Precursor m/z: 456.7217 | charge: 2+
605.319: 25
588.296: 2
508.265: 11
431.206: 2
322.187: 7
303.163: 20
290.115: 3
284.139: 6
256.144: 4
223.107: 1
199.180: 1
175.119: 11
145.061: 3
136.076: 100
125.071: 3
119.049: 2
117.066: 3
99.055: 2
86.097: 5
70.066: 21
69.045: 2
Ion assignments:
175.119,y1
322.187,y2
508.265,y3
605.319,y4
303.163,y4^2
145.061,b2
588.296,y4-NH3
290.115,b3-H2O
117.066,a2
256.144,internal-PW-CO
284.139,internal-PW
431.206,internal-PWF
70.066,P immonium
136.076,Y immonium
Putative peptide: GSYPWFR, 99%
Modified residues: none
Molecular formula: C45H57N11O10
Calculated mass: 911.4290 Da
Share of listed intensity explained: 93%
Bond coverage: 5 of 6
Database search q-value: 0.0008
Precursor neutral mass: 911.429 Da

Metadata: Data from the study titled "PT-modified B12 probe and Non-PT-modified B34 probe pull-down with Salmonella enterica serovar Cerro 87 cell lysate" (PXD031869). The sample material stems from Salmonella enterica subsp. enterica serovar Cerro. Conditions of this sample: strain: Cerro 87; material: cell lysate pull-down; medium: LB; treatment: PT-modified DNA probe B12 pull-down. Protease for the digest: trypsin. For these measurements the instrument was Q Exactive.